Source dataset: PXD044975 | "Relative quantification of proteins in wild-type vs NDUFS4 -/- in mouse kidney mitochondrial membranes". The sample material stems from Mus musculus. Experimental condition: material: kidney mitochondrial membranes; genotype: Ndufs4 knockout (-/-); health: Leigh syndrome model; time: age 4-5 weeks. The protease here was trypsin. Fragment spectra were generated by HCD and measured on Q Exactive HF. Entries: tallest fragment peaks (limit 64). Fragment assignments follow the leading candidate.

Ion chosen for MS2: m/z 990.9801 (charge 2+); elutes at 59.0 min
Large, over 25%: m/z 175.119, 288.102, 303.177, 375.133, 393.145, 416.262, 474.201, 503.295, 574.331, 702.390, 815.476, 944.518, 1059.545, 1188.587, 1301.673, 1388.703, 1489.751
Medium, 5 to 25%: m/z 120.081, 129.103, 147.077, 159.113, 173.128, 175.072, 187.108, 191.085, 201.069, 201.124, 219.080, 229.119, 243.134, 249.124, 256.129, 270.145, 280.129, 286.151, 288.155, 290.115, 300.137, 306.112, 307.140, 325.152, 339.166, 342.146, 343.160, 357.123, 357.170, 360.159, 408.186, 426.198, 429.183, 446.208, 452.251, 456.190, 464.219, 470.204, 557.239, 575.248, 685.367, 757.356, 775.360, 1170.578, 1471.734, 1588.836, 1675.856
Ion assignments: {"y1": 175.119, "y2": 303.177, "y3": 416.262, "y4": 503.295, "y5": 574.331, "y6": 702.390, "y7": 815.476, "y8": 944.518, "y9": 1059.545, "y10": 1188.587, "y11": 1301.673, "y12": 1388.703, "y13": 1489.751, "y15": 1675.856, "b2": 175.072, "b3": 306.112, "b4": 393.145, "y2-NH3": 286.151, "y6-NH3": 685.367, "y10-H2O": 1170.578, "y13-H2O": 1471.734, "b3-H2O": 288.102, "b4-H2O": 375.133, "b5-H2O": 474.201, "b6-H2O": 575.248, "b8-H2O": 775.360, "a2": 147.077, "internal SV-CO": 159.113, "internal VT-CO": 173.128, "internal SV": 187.108, "internal SM-CO": 191.085, "internal SM-H2O": 201.069, "internal VT": 201.124, "internal SM": 219.080, "internal LE": 243.134, "internal SVT-H2O": 270.145, "internal SVT": 288.155}
Leading candidate: SSMSVTSLEDELQASIQR (confidence 99%)
Modified residues: none | Calculated monoisotopic mass: 1979.9470 Da | Intensity explained: 80% | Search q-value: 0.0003 | Order not shown by the fragments: none